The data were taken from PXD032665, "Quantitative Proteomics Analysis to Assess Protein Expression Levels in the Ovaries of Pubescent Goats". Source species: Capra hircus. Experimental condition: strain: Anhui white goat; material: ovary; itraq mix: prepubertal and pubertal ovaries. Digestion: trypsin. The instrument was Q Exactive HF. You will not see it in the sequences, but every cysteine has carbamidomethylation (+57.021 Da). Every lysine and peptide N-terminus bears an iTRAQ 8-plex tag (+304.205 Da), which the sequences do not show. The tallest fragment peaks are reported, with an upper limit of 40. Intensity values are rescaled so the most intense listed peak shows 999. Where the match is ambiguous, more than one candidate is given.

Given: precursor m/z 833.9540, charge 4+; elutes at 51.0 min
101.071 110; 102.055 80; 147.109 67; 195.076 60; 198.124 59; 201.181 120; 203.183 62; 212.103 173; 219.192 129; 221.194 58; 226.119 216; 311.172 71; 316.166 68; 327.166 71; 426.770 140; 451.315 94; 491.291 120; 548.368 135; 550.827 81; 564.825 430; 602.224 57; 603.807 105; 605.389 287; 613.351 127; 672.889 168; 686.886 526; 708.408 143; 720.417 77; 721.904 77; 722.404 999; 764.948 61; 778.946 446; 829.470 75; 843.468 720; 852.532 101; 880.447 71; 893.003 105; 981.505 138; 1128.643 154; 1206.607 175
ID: KDEFPFALEVQTLPQTCDGPK, 99%
Modified residues: only the fixed ones
Formula: C129[13C]21H238N35[15N]3O44S
Intensity explained: 79%
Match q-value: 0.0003
Residues the ladder does not order: K1-D2, Q11-L13, P14-T16
Explained peaks: 722.404 = b7++ | 843.468 = b9++ | 686.886 = b6++ | 778.946 = b8++ | 564.825 = b4++ | 605.389 = y3 | 226.119 = int(PQ) | 1206.607 = y8 | 1128.643 = b4 | 426.770 = b2++ | 548.368 = y2 | 613.351 = b5++ | 491.291 = b3++ | 101.071 = immonium Q | 603.807 = y8++ | 893.003 = b10++ | 852.532 = b2 | 451.315 = y1 | 102.055 = immonium E | 720.417 = y4 | 880.447 = y5 | 327.166 = int(PQT) | 316.166 = int(PFA) | 198.124 = int(PQ-CO) | 602.224 = int(PQTCD)